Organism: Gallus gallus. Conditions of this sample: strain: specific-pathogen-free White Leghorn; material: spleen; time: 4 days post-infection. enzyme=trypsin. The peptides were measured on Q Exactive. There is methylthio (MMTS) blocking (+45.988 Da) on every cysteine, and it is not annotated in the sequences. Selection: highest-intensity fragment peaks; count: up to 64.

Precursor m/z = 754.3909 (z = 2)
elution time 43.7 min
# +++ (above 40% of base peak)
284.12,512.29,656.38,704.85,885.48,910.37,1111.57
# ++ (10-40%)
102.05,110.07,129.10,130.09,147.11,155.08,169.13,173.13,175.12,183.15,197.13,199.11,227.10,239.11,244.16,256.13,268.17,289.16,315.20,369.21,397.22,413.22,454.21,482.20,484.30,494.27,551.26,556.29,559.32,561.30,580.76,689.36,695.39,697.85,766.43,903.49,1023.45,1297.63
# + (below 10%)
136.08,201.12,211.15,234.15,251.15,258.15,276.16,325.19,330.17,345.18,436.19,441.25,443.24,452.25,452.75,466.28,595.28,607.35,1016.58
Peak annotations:
mz,ion
147.11,y1
234.15,y2
561.30,y5
689.36,y6
885.48,y8
443.24,y8++
1111.57,y10
556.29,y10++
1297.63,y12
697.85,y13++
211.15,b2
268.17,b3
129.10,y1-H2O
130.09,y1-NH3
345.18,y3-NH3
183.15,a2
284.12,internal PGE
325.19,internal PVQ
Sequence: LPGEPEPVQAQQSK (confidence 0.99)
Chemical formula: C65H106N18O23
Theoretical neutral mass: 1506.7678 Da
Error: -0.4 ppm
Matched intensity: 34%
Organism: Gallus gallus
Residues whose order the peaks leave open: P5-E6, P7-V8, A10-Q12